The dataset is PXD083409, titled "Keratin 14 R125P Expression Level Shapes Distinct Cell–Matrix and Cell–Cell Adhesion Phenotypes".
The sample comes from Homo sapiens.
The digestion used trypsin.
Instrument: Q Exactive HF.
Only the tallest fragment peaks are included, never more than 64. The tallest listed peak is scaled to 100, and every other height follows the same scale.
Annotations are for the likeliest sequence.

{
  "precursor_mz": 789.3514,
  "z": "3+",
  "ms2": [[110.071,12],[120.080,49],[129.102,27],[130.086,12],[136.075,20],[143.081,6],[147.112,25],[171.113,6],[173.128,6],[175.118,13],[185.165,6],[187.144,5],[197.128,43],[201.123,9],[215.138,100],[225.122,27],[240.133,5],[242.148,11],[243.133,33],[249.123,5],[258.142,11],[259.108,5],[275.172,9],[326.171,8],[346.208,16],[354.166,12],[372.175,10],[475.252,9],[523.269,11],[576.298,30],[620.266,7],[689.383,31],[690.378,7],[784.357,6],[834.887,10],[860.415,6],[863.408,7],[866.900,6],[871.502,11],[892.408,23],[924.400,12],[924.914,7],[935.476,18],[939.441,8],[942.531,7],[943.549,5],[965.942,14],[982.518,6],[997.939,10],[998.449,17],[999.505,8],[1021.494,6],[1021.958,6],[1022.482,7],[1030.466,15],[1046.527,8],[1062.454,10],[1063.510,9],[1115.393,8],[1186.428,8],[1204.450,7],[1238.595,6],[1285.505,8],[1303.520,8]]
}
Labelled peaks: {"215.138": "a2", "120.080": "imm F", "243.133": "b2", "689.383": "y6", "576.298": "y5", "225.122": "b2-H2O", "129.102": "y1-H2O", "147.112": "y1", "935.476": "y8", "998.449": "y17++ iso1", "346.208": "y3", "924.400": "y16++", "354.166": "b3-H2O", "130.086": "y1-NH3", "258.142": "y2-NH3", "523.269": "y9-H2O++", "1062.454": "y18++", "834.887": "y15-CH4SO++", "372.175": "b3", "997.939": "y17++", "475.252": "y4", "275.172": "y2", "1115.393": "b9-H2O", "1046.527": "y9-NH3", "1186.428": "b10-H2O", "1285.505": "b11-H2O", "866.900": "y15++", "171.113": "int(AV)"}
ID: ELEFDTNMDAVQM(ox)VITEAQK and a potassium ion in place of a proton (+37.956 Da), position not fixed by the fragments [0.90]
From protein: Laminin subunit gamma-2 (LAMC2, Q13753)
Protein positions: 1064-1083